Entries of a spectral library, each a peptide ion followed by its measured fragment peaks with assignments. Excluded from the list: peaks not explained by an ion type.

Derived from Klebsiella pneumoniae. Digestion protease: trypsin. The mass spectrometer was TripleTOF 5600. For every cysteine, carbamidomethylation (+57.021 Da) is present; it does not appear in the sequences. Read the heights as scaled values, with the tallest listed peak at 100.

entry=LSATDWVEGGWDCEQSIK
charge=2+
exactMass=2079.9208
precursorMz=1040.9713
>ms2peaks
147.1127[14] y1, 159.0922[93] immonium W, 173.1280[22] a2, 183.1126[28] b2-H2O,
201.1233[32] b2, 254.1502[62] b3-H2O, 302.1122[62] internal-DW, 329.1824[20] internal-QSI,
347.2302[35] y3, 355.1975[19] b4-H2O, 403.1607[22] internal-TDW, 418.1358[20] internal-CEQ,
475.2891[61] y4, 764.3593[63] y6, 879.3854[27] y7, 1179.5125[61] y10,
1308.5640[100] y11, 1407.6035[33] y12
Certainty: 99%

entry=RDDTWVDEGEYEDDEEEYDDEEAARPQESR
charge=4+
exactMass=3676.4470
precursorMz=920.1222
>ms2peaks
262.1506[40] y2, 265.1183[23] internal-EY-CO, 293.1125[21] internal-EY, 302.0974[8] internal-DEG,
387.1635[25] b3, 408.1376[9] internal-YED, 488.2068[22] b4, 522.2603[8] y9^2,
586.7853[47] y10^2, 616.3028[37] y5, 644.3010[36] y11^2, 674.2870[59] b5,
701.8130[21] y12^2, 745.3622[29] a6, 773.3594[68] b6, 783.3448[13] y13^2,
847.8668[26] y14^2, 888.3841[82] b7, 912.4000[24] y15^2, 967.9061[11] y16-H2O^2,
976.9038[11] y16^2, 1017.4218[33] b8, 1034.4224[24] y17^2, 1074.4517[36] b9,
1091.9364[47] y18^2, 1147.9435[18] y19-NH3^2, 1203.4940[100] b10, 1237.9893[24] y20^2
Certainty: 99%

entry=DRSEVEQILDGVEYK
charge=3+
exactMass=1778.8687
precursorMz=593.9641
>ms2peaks
129.1025[23] y1-H2O, 130.0868[7] y1-NH3, 136.0761[7] immonium Y, 147.1128[15] y1,
157.0976[9] internal-GV, 201.1234[9] internal-EV-CO, 229.1181[11] internal-EV, 272.1232[11] internal-DGV,
286.1400[18] internal-LDG, 292.1661[8] y2-H2O, 310.1763[46] y2, 401.1668[14] internal-DGVE,
421.2076[26] y3-H2O, 439.2182[14] y3, 460.2140[9] a4, 488.2104[64] b4,
559.2830[12] a5, 587.2787[61] b5, 688.3242[14] a6, 710.3362[53] y6,
716.3203[73] b6, 816.3855[19] a7, 823.4185[45] y7, 844.3793[100] b7,
929.4653[23] a8, 936.5004[6] y8, 957.4612[17] b8
Certainty: 99%

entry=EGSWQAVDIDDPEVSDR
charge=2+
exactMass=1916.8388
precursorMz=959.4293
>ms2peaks
159.0920[22] immonium W, 175.1198[19] y1, 200.1039[3] internal-QA, 227.1030[3] internal-PE,
246.1245[3] internal-SW-CO, 274.1195[7] internal-SW, 315.1448[4] internal-WQ, 377.1781[7] y3,
441.1977[3] internal-IDDP, 442.1731[12] b4-H2O, 460.1798[2] b4, 476.2464[3] y4,
570.2357[4] b5-H2O, 641.2688[9] b6-H2O, 684.3303[4] y6-H2O, 702.3425[100] y6,
817.3735[16] y7, 932.4024[4] y8, 1045.4827[11] y9, 1160.5044[19] y10,
1259.5789[10] y11, 1330.6204[11] y12
Certainty: 99%